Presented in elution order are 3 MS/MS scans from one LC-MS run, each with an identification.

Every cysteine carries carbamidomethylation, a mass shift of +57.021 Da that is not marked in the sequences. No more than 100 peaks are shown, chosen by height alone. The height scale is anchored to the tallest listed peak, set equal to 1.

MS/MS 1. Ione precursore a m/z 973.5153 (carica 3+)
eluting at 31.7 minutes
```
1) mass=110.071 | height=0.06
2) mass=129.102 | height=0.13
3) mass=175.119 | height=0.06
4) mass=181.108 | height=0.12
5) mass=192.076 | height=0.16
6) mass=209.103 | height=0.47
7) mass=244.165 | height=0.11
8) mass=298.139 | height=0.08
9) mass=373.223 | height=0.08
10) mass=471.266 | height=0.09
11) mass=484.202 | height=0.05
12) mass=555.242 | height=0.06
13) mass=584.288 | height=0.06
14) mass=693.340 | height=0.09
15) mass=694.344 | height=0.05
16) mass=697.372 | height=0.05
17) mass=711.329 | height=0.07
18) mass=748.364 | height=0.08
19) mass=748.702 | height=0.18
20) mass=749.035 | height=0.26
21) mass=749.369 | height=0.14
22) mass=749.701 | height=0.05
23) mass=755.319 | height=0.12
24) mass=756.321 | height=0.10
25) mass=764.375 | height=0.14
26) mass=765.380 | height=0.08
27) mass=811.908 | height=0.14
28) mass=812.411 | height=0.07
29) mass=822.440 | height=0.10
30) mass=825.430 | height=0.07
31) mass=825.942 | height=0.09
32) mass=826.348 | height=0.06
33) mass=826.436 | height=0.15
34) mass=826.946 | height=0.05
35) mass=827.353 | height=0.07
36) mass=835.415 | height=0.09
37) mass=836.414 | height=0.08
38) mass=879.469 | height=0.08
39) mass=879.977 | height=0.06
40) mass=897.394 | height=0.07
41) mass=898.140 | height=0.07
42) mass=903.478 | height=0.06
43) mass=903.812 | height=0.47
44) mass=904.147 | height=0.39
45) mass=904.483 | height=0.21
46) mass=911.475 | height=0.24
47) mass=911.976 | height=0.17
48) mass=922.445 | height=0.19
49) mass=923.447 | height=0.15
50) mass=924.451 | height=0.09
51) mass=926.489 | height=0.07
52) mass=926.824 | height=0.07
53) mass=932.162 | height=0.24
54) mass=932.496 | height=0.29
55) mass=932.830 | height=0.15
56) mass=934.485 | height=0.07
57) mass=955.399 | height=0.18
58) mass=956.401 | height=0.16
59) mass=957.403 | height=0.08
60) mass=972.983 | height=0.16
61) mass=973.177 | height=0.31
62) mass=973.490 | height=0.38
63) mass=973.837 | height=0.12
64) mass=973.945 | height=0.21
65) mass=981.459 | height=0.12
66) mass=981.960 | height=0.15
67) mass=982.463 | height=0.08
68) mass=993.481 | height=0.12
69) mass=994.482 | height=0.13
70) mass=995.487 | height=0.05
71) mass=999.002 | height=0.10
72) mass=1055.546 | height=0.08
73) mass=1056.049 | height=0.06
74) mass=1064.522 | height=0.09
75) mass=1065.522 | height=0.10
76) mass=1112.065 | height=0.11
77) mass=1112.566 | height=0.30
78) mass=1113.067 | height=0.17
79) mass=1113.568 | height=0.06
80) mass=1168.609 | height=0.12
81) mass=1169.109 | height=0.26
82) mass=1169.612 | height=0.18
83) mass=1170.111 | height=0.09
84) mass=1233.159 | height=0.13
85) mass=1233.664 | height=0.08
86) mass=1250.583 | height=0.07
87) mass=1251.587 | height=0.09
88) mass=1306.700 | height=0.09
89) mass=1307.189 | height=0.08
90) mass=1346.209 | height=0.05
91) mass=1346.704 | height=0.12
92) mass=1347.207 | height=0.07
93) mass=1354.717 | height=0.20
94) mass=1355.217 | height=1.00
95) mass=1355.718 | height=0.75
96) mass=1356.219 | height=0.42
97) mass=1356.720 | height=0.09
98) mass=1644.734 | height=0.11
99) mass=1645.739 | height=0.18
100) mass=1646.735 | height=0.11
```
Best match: AHPFKINLESEPQEFKPIGTAHNRR picked at isotope +2, 90%
Mods: none
Matched intensity: 41%
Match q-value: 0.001
Neutral mass: 2917.524 Da (M+2 peak)
Peak annotations:
110.071  imm H
175.119  y1
181.108  a2
209.103  b2
825.942  y14 2+
826.436  y14 2+ isotope
903.478  y23 3+
903.812  y23 3+ isotope
904.147  y23 3+ 2nd isotope
904.483  y23 3+ 3rd isotope
1112.065  y19 2+
1112.566  y19 2+ isotope
1113.067  y19 2+ 2nd isotope
1113.568  y19 2+ 3rd isotope
1168.609  y20 2+
1169.109  y20 2+ isotope
1169.612  y20 2+ 2nd isotope
1170.111  y20 2+ 3rd isotope
1346.209  y23-NH3 2+
1346.704  y23-NH3 2+ isotope
1347.207  y23-NH3 2+ 2nd isotope
1354.717  y23 2+
1355.217  y23 2+ isotope
1355.718  y23 2+ 2nd isotope
1356.219  y23 2+ 3rd isotope

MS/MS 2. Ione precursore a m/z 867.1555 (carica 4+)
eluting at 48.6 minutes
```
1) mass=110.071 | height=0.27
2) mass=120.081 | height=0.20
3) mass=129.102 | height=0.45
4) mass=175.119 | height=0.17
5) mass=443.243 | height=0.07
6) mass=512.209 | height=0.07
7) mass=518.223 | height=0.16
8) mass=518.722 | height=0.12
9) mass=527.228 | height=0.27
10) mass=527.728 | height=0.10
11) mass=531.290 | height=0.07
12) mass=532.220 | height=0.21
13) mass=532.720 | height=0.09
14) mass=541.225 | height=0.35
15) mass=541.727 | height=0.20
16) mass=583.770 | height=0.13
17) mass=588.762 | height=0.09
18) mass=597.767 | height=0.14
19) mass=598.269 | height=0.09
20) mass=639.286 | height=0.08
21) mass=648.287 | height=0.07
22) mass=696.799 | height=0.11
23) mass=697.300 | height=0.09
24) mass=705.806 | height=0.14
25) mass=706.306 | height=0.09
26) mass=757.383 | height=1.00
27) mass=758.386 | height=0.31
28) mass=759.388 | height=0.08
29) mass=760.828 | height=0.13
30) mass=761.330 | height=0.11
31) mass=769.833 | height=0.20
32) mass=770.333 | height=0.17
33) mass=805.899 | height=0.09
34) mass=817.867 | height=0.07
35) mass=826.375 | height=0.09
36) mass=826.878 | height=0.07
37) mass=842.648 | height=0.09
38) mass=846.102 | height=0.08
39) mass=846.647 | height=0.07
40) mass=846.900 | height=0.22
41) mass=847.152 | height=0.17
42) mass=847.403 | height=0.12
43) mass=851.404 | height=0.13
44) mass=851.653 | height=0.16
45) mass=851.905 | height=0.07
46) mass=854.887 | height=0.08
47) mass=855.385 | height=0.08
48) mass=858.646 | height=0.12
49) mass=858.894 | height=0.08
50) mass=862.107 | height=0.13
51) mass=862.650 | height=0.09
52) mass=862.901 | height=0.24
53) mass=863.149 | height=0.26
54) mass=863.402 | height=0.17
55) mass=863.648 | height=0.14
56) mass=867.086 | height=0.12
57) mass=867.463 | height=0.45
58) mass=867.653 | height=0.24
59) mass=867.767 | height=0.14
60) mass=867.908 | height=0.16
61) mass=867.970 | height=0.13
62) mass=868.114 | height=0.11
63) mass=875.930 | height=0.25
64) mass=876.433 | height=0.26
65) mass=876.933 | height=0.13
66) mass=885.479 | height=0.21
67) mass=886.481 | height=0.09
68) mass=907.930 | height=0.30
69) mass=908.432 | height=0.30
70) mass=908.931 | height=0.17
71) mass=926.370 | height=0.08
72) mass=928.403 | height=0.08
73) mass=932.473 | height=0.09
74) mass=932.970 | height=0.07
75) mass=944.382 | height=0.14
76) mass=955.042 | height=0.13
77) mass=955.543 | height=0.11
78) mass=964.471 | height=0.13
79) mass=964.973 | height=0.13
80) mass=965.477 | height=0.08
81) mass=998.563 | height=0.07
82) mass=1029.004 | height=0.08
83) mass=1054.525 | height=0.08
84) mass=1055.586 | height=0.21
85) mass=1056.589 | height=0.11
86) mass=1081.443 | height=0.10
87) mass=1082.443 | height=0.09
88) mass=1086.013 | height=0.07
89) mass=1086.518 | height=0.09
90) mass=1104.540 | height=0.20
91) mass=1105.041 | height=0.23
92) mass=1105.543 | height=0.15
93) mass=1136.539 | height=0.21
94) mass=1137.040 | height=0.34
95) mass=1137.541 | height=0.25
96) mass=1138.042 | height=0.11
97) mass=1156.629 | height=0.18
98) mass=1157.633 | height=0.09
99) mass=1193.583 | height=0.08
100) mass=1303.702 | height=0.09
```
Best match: EGSTHNW(+3.99)QHITDQIGM(+15.99)FCFTGLKPEQVER, 85% / something unlisted, 15%
Mods: oxidation to kynurenine on W7 and oxidation on M16
Matched intensity: 71%
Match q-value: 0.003
Neutral mass: 3464.593 Da
Peak annotations:
110.071  imm H
120.081  imm F
175.119  y1
443.243  y7 2+
512.209  b5
531.290  y4
532.220  b9-H2O 2+
532.720  b9-H2O 2+ isotope
541.225  b9 2+
541.727  b9 2+ isotope
588.762  b10-H2O 2+
597.767  b10 2+
598.269  b10 2+ isotope
639.286  b11-H2O 2+
648.287  b11 2+
696.799  b12-H2O 2+
697.300  b12-H2O 2+ isotope
705.806  b12 2+
706.306  b12 2+ isotope
757.383  y6
758.386  y6 isotope
759.388  y6 2nd isotope
760.828  b13-H2O 2+
761.330  b13-H2O 2+ isotope
769.833  b13 2+
770.333  b13 2+ isotope
805.899  y13 2+
817.867  b14-NH3 2+
826.375  b14 2+
826.878  b14 2+ isotope
854.887  b15 2+
855.385  b15 2+ isotope
862.650  precursor-H2O 4+
862.901  precursor-NH3 4+
863.149  precursor-NH3 4+ isotope
863.402  precursor-NH3 4+ 2nd isotope
863.648  precursor-NH3 4+ 3rd isotope
875.930  y15-CH4SO 2+
876.433  y15-CH4SO 2+ isotope
876.933  y15-CH4SO 2+ 2nd isotope
885.479  y7
886.481  y7 isotope
907.930  y15 2+
908.432  y15 2+ isotope
908.931  y15 2+ 2nd isotope
926.370  b8-H2O
928.403  b16 2+
932.473  y16-CH4SO 2+
932.970  y16-CH4SO 2+ isotope
944.382  b8
964.471  y16 2+
964.973  y16 2+ isotope
965.477  y16 2+ 2nd isotope
998.563  y8
1055.586  y9
1056.589  y9 isotope
1081.443  b9
1082.443  b9 isotope
1086.013  y18 2+
1086.518  y18 2+ isotope
1104.540  y19-CH4SO 2+
1105.041  y19-CH4SO 2+ isotope
1105.543  y19-CH4SO 2+ 2nd isotope
1136.539  y19 2+
1137.040  y19 2+ isotope
1137.541  y19 2+ 2nd isotope
1138.042  y19 2+ 3rd isotope
1156.629  y10
1157.633  y10 isotope
1303.702  y11

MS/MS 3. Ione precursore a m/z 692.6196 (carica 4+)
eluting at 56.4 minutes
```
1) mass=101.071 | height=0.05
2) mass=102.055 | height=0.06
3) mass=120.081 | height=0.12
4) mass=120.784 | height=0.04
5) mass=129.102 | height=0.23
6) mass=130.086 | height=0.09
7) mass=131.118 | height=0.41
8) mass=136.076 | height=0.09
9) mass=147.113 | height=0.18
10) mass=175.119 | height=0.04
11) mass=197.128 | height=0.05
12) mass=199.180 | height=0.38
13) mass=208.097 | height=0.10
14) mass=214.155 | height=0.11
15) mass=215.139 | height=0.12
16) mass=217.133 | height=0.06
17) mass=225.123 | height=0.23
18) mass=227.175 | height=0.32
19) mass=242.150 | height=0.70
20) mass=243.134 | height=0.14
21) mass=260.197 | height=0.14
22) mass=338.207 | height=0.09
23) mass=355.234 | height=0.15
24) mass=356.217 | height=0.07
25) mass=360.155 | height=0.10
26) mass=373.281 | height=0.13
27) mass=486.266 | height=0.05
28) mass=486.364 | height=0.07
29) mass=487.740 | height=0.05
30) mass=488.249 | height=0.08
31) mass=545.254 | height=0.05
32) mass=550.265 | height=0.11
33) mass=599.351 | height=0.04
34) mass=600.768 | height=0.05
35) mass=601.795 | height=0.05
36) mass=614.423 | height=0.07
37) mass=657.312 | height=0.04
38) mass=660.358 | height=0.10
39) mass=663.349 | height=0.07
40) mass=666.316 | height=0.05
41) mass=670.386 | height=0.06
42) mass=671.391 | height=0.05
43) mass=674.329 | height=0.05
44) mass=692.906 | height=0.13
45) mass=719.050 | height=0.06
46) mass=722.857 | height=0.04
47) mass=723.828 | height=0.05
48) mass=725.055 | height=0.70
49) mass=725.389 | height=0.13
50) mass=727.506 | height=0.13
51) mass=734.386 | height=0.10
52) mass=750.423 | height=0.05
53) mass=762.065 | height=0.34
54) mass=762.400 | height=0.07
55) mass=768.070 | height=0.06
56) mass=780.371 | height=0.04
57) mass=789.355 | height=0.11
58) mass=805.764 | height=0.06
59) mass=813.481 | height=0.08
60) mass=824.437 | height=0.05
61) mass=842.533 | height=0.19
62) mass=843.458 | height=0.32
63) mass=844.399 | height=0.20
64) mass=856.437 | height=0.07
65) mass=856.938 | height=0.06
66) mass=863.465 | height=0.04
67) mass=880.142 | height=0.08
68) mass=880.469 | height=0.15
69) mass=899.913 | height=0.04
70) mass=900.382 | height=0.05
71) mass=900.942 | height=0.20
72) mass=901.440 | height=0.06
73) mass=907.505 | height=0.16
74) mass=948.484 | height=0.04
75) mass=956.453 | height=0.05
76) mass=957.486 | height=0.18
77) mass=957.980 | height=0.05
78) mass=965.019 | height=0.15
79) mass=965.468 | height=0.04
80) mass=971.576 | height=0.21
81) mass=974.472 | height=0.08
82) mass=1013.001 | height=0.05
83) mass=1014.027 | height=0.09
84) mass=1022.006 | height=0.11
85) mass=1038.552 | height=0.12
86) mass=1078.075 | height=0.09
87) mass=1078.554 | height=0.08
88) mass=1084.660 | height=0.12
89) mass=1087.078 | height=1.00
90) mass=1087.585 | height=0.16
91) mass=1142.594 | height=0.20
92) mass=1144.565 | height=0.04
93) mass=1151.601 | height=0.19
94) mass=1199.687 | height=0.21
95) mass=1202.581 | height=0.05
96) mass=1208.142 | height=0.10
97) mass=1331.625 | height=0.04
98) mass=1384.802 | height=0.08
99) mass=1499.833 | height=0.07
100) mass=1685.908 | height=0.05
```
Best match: VNKVMVAEALDISRETYLAILM(+15.99)DR picked at isotope +1, 85% / something unlisted, 15%
Mods: oxidation on M22
Matched intensity: 7%
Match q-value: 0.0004
Neutral mass: 2766.449 Da (M+1 peak)
Peak annotations:
102.055  imm E
136.076  imm Y
175.119  y1
486.266  y4-CH4SO
550.265  y4
599.351  y5-CH4SO
663.349  y5
670.386  y6-CH4SO
671.391  y6-CH4SO isotope
734.386  y6
824.437  y14-CH4SO 2+
856.437  y14 2+
856.938  y14 2+ isotope

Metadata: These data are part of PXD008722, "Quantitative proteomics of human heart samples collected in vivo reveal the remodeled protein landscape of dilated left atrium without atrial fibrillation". The biological source of the sample is Homo sapiens. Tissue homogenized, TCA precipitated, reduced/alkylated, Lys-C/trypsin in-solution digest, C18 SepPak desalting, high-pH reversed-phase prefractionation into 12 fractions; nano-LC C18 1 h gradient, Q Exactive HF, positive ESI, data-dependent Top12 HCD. Conditions of this sample: material: right atrium biopsy; clinical group: mitral valve regurgitation; fraction: 5. Peptides were produced with trypsin as the protease. The spectra were recorded with HCD fragmentation.